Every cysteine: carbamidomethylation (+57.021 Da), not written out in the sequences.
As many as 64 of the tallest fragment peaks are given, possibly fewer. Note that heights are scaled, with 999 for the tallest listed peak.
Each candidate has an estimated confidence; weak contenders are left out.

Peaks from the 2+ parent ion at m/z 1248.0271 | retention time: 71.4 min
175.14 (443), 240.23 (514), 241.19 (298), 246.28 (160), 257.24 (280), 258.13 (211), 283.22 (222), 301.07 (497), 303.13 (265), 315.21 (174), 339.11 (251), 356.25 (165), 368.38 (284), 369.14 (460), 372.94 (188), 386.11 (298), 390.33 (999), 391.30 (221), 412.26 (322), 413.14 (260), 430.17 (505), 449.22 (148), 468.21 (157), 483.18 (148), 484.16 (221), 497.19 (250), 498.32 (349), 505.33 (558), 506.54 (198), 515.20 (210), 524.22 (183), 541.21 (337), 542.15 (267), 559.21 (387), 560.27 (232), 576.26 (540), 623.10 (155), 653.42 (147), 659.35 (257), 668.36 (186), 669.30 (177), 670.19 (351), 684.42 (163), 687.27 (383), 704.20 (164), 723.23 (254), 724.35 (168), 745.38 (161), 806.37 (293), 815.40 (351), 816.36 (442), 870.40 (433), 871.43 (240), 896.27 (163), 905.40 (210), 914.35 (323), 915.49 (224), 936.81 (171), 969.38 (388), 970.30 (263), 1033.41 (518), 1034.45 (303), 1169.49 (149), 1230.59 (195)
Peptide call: DGQEEQQVSFNSIYM[Oxidation]M[Oxidation]ADSGAR
Match confidence: near certain
PTMs: oxidation on M15 and oxidation on M16
Formula: C101H155N29O41S2
Monoisotopic mass: 2494.0377 Da
Bond coverage: 15 of 21
Order taken from the database: D1-Q3, S9-I13
Matched peaks: 175.14 (y1 +R), 246.28 (y2 +A), 303.13 (y3 +G), 390.33 (y4 +S), 505.33 (y5 +D), 576.26 (y6 +A), 723.23 (y7 +M[Oxidation]), 870.40 (y8 +M[Oxidation]), 1033.41 (y9 +Y), 301.07 (b3 +DGQ), 430.17 (b4 +E), 559.21 (b5 +E), 687.27 (b6 +Q), 815.40 (b7 +Q), 914.35 (b8 +V), 412.26 (b4-H2O), 541.21 (b5-H2O), 670.19 (b6-NH3), 659.35 (a6), 391.30 (y4 13C), 871.43 (y8 13C), 915.49 (b8 13C), 1034.45 (y9 13C)

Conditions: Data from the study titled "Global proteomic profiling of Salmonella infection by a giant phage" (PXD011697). Experimental condition: organism: Salmonella enterica serovar Typhimurium; material: cells; medium: M9CA medium with glucose. Enzymatic digestion was performed using trypsin. Instrument for these spectra: Orbitrap Fusion Lumos. MS2 resolution: low (0.5 m/z tolerance).